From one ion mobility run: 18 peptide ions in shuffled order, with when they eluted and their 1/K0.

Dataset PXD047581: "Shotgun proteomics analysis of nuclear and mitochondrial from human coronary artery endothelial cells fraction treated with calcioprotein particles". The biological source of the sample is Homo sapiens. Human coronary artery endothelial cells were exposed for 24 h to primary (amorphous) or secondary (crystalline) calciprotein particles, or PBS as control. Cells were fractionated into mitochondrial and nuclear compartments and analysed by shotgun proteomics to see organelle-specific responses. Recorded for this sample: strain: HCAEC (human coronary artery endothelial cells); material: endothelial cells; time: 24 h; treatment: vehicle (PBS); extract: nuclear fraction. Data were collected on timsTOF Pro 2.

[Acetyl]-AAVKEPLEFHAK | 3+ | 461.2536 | 22.2 min | 0.776
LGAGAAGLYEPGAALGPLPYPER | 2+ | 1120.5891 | 44.2 min | 1.210
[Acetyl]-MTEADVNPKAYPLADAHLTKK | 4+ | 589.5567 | 29.1 min | 0.855
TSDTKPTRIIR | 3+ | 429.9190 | 8.3 min | 0.773
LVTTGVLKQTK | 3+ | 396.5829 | 13.7 min | 0.751
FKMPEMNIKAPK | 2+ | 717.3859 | 24.2 min | 1.017
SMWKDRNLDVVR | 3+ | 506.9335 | 18.3 min | 0.795
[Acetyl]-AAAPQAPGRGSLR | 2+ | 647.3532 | 14.4 min | 0.943
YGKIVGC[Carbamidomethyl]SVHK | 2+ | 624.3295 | 8.4 min | 0.951
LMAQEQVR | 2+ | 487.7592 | 10.8 min | 0.825
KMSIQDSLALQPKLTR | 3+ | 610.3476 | 27.5 min | 0.915
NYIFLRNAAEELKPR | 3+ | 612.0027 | 29.7 min | 0.891
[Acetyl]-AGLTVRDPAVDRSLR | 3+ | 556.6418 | 25.4 min | 0.818
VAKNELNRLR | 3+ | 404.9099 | 8.7 min | 0.744
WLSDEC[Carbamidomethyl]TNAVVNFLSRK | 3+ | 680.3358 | 43.0 min | 0.907
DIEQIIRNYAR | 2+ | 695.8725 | 36.9 min | 0.995
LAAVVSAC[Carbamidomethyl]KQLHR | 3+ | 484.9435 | 13.1 min | 0.781
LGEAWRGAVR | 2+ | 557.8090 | 15.1 min | 0.900